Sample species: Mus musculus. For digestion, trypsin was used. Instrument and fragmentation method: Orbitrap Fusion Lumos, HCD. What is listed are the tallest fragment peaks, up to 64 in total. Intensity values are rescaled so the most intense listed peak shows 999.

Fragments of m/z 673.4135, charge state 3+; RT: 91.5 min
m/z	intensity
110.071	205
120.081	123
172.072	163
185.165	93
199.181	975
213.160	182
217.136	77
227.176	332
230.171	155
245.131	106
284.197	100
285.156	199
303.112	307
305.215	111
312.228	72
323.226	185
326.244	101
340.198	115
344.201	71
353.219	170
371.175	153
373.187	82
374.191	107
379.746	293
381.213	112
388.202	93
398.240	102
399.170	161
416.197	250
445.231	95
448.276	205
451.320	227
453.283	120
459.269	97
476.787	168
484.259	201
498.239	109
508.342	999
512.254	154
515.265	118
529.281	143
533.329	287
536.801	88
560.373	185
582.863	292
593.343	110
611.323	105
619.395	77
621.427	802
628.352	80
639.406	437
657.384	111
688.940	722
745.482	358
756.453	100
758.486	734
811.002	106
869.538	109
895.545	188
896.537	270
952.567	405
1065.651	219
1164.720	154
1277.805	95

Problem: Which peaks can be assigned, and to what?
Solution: 451.320 y1, 508.342 y2, 621.427 y3, 758.486 y4, 379.746 y4^2, 895.545 y5, 448.276 y5^2, 952.567 y6, 476.787 y6^2, 1065.651 y7, 533.329 y7^2, 1164.720 y8, 582.863 y8^2, 1277.805 y9, 639.406 y9^2, 688.940 y10^2, 745.482 y11^2, 811.002 y12^2, 896.537 y14^2, 227.176 b2, 284.197 b3, 398.240 b4, 529.281 b5, 381.213 b4-17, 512.254 b5-17, 199.181 a2, 172.072 internal-GN, 185.165 internal-IV-28, 213.160 internal-IV, 217.136 internal-MI-28, 245.131 internal-MI, 285.156 internal-LGN, 303.112 internal-GNM, 312.228 internal-VIV, 326.244 internal-IVI, 344.201 internal-MIV, 416.197 internal-LGNM, 445.231 internal-LGHH, 110.071 imm. H, 305.215 cleaved tag

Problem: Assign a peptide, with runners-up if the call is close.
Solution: LLGNMIVIVLGHHLGK(tmtpro), probability 0.99

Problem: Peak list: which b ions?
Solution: b2, b3, b4 and b5.

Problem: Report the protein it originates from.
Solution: Hemoglobin subunit beta-1 (Hbb-b1, P02088), residues 106 to 121 (not unique: other genes encoding it, 3).

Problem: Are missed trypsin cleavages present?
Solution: None.

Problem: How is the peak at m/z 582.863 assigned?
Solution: That's y8^2 at m/z 582.863, in other words the last 8 residues (VLGHHLGK), charge 2+.